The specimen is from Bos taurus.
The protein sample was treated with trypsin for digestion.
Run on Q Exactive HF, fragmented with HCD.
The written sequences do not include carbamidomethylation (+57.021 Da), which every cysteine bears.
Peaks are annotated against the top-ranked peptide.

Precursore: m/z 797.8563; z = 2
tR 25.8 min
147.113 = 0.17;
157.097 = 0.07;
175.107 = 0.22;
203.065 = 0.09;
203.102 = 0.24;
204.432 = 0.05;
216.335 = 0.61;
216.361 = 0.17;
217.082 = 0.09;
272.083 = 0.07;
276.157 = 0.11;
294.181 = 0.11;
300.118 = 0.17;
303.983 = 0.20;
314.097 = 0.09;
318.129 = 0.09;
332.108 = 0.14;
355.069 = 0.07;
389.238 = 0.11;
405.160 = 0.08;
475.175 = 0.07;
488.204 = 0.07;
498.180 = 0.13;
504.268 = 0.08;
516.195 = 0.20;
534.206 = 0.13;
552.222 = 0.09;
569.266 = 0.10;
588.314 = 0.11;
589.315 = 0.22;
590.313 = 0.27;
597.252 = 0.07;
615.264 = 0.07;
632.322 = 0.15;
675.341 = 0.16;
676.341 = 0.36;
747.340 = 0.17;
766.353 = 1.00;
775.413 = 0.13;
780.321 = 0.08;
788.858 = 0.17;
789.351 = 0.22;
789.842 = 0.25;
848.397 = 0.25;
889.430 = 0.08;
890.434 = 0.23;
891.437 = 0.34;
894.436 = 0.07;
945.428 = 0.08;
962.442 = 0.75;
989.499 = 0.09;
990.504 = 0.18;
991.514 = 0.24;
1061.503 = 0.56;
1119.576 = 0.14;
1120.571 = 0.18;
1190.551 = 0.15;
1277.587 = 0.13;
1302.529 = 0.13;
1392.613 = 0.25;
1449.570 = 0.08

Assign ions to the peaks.
y8 (962.442) | y9 (1061.503) | y12 (1392.613) | y7 (848.397) | b2 (203.102) | a2 (175.107) | prec-NH3 2+ (789.351) | b5-H2O (516.195) | y1 (147.113) | y6 (747.340) | b3-H2O (300.118) | prec-H2O 2+ (788.858) | y5 (632.322) | y10 (1190.551) | int. DSE (332.108) | b12-NH3 (1302.529) | b5 (534.206) | y11 (1277.587) | y3 (389.238) | y2 (276.157) | int. DS (203.065) | int. TD (217.082) | b3 (318.129) | int. DSE-H2O (314.097) | y4 (504.268) | y8-NH3 (945.428) | b4 (405.160) | b6-H2O (615.264)

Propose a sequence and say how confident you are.
TTDSEVNTDQDIEK, 0.99

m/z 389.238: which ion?
At m/z 389.238 the ion is y3, which denotes the last 3 residues (IEK), charge 1+.